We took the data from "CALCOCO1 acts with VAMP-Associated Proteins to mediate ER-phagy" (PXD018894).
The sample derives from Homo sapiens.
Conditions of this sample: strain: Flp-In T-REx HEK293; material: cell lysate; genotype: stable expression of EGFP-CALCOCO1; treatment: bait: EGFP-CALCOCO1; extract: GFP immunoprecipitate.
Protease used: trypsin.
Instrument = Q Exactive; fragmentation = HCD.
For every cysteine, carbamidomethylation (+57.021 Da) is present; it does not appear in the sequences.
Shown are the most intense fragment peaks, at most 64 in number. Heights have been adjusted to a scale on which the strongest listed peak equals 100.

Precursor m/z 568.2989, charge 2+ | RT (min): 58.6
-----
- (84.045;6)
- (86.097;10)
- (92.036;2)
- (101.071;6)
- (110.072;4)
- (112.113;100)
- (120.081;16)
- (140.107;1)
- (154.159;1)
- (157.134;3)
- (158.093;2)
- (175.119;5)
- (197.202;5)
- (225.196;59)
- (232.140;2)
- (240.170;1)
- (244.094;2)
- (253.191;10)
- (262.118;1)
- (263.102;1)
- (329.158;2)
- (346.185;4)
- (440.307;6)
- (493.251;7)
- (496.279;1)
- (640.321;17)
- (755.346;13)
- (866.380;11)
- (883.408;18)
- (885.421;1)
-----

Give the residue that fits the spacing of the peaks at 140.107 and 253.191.
With a residue mass of 113.084, leucine or isoleucine (L/I) matches the gap of 113.084.

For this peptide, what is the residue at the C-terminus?
Arginine (R).

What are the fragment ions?
175.12: y1 +R
232.14: y2 +G
346.19: y3 +N
493.25: y4 +F
640.32: y5 +F
755.35: y6 +D
883.41: y7 +Q
140.11: b1 +[Delta:H(2)C(2)]-L
253.19: b2 +L
496.28: b4 +QD
158.09: y1-NH3
329.16: y3-NH3
866.38: y7-NH3
112.11: a1
225.20: a2
244.09: internal QD
262.12: internal FN
263.10: internal DF
84.05: Q-NH3 immonium
86.10: L/I immonium
101.07: Q immonium
120.08: F immonium

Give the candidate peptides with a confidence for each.
[Delta:H(2)C(2)]-LLQDFFNGR - 90%

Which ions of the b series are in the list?
b1, b2 and b4.